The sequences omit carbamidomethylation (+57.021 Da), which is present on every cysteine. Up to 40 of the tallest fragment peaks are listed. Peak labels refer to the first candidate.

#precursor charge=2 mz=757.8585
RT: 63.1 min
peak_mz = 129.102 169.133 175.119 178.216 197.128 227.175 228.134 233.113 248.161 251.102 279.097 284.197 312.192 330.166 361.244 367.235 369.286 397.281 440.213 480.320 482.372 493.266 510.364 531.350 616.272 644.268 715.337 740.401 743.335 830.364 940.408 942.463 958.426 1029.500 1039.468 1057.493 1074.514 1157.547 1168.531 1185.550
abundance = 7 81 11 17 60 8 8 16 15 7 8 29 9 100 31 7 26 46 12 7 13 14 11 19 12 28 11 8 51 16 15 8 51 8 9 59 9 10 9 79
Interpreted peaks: y2 (233.113) | y3 (330.166) | b2 (279.097) | b5 (644.268) | b6 (743.335) | b7 (830.364) | b8 (958.426) | b9 (1057.493) | b10 (1185.550) | y4-H2O (440.213) | b8-H2O (940.408) | b10-NH3 (1168.531) | a2 (251.102) | a5 (616.272) | a6 (715.337) | a9 (1029.500) | int PV-CO (169.133) | int PV (197.128) | int QV (228.134)
Proposed sequence: DYIDHVSQVQPVD
Est. probability: 99%
Modified residues: none | Elemental formula: C66H99N17O24 | Calculated mass: 1513.7049 Da | Share of listed intensity explained: 67% | Backbone bonds with an ion: 8 of 12 | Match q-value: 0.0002 | Source protein: S-arrestin (SAG, P10523) | Organism: Homo sapiens | Cleavage: one end was not made by the enzyme | Order taken from the database: D1-Y2, I3-H5, V12-D13

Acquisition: The sample under study is from Homo sapiens. Conditions of this sample: material: retinal pigment epithelium, organelle-enriched fraction; clinical group: early AMD (Minnesota Grading System stage 2). Proteins were subjected to digestion with trypsin. Acquisition was done on Orbitrap Fusion Lumos.